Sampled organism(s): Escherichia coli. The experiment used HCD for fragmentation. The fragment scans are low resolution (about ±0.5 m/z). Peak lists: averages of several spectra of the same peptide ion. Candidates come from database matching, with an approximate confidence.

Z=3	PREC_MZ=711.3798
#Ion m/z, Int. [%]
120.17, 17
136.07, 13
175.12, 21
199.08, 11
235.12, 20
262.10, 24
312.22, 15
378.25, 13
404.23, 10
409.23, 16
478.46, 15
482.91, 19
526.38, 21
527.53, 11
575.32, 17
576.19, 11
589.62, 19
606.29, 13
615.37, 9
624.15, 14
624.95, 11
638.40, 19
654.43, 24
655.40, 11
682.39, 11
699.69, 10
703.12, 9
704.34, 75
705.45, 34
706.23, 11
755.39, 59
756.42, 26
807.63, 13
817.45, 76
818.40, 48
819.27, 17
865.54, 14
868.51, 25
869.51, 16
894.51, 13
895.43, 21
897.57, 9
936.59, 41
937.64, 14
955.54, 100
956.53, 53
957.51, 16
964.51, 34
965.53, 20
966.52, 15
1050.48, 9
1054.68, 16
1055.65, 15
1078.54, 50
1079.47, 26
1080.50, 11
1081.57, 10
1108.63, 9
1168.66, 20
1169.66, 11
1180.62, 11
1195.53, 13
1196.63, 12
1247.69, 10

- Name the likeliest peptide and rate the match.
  {"RGTPYEIFNVSLTQTLHR": "very high, 99%"}

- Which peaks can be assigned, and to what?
  120.17 immonium F
136.07 immonium Y
175.12 y1
312.22 y2
378.25 y6++
409.23 b7++
478.46 y8++
482.91 b8++
526.38 y4
575.32 b5
589.62 b10++
654.43 y5
655.40 y5 M+1
704.34 b6
705.45 b6 M+1
755.39 y6
756.42 y6 M+1
817.45 b7
818.40 b7 M+1
868.51 y7
869.51 y7 M+1
955.54 y8
956.53 y8 M+1
964.51 b8
965.53 b8 M+1
1054.68 y9
1078.54 b9
1079.47 b9 M+1
1168.66 y10
1169.66 y10 M+1